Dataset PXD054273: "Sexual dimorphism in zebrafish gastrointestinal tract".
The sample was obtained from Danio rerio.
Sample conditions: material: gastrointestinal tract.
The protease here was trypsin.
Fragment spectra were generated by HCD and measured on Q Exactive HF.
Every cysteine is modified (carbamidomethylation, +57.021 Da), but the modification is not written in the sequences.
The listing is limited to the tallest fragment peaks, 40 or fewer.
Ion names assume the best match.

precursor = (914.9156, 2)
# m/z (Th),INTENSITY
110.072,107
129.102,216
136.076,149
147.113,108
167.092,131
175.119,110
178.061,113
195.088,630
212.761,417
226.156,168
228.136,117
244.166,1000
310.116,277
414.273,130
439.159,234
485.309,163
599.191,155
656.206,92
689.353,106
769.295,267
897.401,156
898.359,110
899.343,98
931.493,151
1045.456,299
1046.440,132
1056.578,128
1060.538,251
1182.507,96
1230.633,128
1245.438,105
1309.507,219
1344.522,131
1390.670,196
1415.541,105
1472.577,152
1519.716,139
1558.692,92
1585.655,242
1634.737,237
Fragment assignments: 110.072 Imm-H; 129.102 y1-H2O; 147.113 y1; 167.092 a2; 195.088 b2; 226.156 y2-H2O; 228.136 internal VAG; 244.166 y2; 310.116 b3; 414.273 y4; 439.159 b4; 485.309 y5; 599.191 b5; 656.206 b6; 769.295 b7; 931.493 y9; 1060.538 y10; 1230.633 y12; 1245.438 b11; 1344.522 b12; 1390.670 y13; 1472.577 b14; 1519.716 y14; 1585.655 b15; 1634.737 y15
Possible identities:
1. GHDECGIESEMVAGLPK, 99%
Backbone bonds with an ion: 13 of 16
Species: Danio rerio
Precursor neutral mass: 1827.817 Da